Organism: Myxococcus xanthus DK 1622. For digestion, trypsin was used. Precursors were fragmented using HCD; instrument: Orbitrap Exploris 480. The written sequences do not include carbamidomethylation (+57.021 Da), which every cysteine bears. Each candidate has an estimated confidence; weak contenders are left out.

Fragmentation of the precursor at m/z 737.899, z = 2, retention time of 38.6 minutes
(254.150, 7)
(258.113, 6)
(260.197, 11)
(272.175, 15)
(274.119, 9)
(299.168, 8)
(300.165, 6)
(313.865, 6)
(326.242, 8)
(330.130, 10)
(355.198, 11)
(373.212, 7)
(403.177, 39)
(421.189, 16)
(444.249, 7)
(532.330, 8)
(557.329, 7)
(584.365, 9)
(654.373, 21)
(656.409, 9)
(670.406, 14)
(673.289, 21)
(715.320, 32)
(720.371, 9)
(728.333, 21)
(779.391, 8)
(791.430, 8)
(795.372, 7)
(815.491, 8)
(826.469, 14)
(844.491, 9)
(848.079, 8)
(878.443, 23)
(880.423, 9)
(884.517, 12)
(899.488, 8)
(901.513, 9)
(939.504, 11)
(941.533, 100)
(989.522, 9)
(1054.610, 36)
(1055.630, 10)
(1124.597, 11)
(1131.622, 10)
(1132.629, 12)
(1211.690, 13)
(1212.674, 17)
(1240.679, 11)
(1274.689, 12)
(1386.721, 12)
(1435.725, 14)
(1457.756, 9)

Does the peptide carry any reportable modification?
No, nothing to report.

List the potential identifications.
FSWLGDVILAEPK - near certain

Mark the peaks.
355.198 is y3-H2O | 373.212 is y3 | 403.177 is b3-H2O | 421.189 is b3 | 444.249 is y4 | 557.329 is y5 | 670.406 is y6 | 884.517 is y8 | 941.533 is y9 | 1054.610 is y10 | 1240.679 is y11